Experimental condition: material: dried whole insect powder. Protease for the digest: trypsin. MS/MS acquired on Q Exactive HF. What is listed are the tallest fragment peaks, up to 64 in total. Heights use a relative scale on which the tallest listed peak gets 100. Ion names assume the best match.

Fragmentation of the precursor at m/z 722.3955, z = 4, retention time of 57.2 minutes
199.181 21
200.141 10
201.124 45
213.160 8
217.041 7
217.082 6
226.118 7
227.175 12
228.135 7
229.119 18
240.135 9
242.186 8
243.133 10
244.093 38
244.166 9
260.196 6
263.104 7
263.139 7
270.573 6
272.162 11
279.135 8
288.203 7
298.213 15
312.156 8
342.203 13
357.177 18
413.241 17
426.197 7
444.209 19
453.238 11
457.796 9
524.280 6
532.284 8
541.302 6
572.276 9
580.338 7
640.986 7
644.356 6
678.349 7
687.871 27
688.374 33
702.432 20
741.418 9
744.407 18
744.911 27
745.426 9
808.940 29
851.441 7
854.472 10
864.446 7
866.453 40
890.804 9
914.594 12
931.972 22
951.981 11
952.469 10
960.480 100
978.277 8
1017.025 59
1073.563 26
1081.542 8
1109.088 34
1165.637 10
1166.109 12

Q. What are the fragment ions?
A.
- y17^2, 960.480
- y18^2, 1017.025
- b2, 201.124
- y15^2, 866.453
- internal QD, 244.093
- y20^2, 1109.088
- y12^2 13C, 688.374
- y14^2, 808.940
- y12^2, 687.871
- y13^2 13C, 744.911
- y19^2, 1073.563
- y16^2, 931.972
- internal II-CO, 199.181
- b4, 444.209
- internal DI, 229.119
- y13^2, 744.407
- internal LQD, 357.177
- internal DIIA, 413.241
- internal IIA, 298.213
- internal DII, 342.203
- internal II, 227.175
- y8, 914.594
- y17-NH3^2, 951.981
- internal TVA, 272.162
- y21^2, 1165.637
- internal EL, 243.133
- y8^2, 457.796
- b7, 741.418
- b3-NH3, 312.156
- internal KL, 242.186
- y18^3, 678.349
- b4-H2O, 426.197
- internal SE, 217.082
- y11^2, 644.356

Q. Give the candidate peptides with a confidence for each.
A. SLQDIIAILGMDELSEEDKLTVARAR
Estimated confidence: 99%

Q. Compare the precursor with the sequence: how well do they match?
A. A theoretical m/z of 722.3865 puts the error at +12.5 ppm.

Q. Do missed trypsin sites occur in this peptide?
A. After K19 and R24; 2 in total.

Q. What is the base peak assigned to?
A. The peak at m/z 960.480 is assigned to y17^2, which represents the last 17 residues (GMDELSEEDKLTVARAR), charge 2+.

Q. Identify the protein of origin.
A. ATP synthase subunit beta (A0A1P9FG40, Locusta migratoria), residues 430 to 455; the same sequence is also encoded elsewhere (other genes: 2).